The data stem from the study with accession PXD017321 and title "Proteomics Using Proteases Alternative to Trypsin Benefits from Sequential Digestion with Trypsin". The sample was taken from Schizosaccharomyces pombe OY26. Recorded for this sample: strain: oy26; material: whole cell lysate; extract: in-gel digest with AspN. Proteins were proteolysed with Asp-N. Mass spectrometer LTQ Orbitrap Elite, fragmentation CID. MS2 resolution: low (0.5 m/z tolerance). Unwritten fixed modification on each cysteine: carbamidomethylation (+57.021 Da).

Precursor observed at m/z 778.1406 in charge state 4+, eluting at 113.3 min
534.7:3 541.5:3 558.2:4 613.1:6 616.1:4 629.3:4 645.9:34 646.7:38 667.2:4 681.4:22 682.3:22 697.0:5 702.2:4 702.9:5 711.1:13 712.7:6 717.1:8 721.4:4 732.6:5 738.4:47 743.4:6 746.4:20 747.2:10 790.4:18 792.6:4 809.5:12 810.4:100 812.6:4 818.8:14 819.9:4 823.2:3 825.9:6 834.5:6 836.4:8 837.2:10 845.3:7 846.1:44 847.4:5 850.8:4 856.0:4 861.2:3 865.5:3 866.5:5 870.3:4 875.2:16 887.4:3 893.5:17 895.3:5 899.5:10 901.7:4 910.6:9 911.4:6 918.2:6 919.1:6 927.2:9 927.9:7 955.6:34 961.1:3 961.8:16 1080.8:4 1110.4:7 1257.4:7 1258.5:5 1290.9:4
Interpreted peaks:
mz,ion
645.9,y11 2+
681.4,y12 2+
738.4,y13 2+
810.4,y15 2+
927.2,y17 2+
899.5,y24 3+
1110.4,b9
1257.4,b10
711.1,b11 2+
746.4,b12 2+
818.8,b14 2+
875.2,b15 2+
910.6,b16 2+
1258.5,b10 13C
Candidates:
* DLWNEEHGEFYASGIAPIFSPLKARVY (0.90)
Modified residues: none | Calculated mass: 3108.5345 Da | Precursor mass error: -0.4 ppm | Explained intensity: 43% | Cleavages seen: 8 of 26 | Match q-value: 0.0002 | Taxon: Schizosaccharomyces pombe | Order not fixed by the main ion series: D1-W3, N4-E9, S13-G14, P17-Y27